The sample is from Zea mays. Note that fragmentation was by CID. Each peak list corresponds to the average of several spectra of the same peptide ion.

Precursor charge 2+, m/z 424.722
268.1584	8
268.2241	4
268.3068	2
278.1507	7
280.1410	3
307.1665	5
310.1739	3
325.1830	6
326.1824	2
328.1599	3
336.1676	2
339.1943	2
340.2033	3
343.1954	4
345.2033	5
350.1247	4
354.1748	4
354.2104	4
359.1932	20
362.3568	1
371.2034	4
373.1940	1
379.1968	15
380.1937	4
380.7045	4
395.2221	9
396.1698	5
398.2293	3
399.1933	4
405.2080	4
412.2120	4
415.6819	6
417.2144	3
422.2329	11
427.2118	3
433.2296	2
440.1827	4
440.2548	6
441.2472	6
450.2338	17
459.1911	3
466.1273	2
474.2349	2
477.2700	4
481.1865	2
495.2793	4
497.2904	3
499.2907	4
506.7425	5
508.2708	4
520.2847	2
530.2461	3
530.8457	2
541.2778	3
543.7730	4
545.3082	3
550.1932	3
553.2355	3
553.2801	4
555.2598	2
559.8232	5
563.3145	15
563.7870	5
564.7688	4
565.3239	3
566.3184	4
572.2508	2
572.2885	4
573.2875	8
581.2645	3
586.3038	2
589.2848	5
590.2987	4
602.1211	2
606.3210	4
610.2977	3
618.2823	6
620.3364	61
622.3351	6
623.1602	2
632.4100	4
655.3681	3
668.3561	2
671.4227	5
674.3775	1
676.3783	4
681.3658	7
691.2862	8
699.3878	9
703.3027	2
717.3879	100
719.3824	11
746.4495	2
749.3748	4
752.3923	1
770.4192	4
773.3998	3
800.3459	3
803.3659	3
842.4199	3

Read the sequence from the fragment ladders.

The precursor, m/z 424.722 with charge state 2+, has neutral mass 847.429 Da.

The y-ion series, read from the C-terminus, with a start of 19.018 (water plus a proton):
y2 278.1507: +259.1329 = a mass that would fit K + M
y3 379.1968: +101.0461 = T
y4 450.2338: +71.0370 = A
y5 563.3145: +113.0807 = L/I
y6 620.3364: +57.0219 = G
y7 717.3879: +97.0515 = P
Between the last y ion and the whole peptide (MH+): 131.05 = M

Reading, N- to C-terminus: MPGLAT(259.1329 Da) (unresolved stretches are given as masses). L = Leu or Ile.

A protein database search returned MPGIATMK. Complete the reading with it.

- MK: calculated 259.135, observed 259.1329
The peptide's calculated mass is 847.430 Da.

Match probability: 0.99
Ions assigned:
* 268.1584 = int. PGI
* 278.1507 = y(2)
* 339.1943 = int. PGIA
* 343.1954 = int. GIAT
* 359.1932 = y(7)^2
* 379.1968 = y(3)
* 380.1937 = y(3) isotope
* 417.2144 = int. IATM
* 450.2338 = y(4)
* 545.3082 = y(5)-H2O
* 553.2801 = b(6)-H2O
* 563.3145 = y(5)
* 620.3364 = y(6)
* 717.3879 = y(7)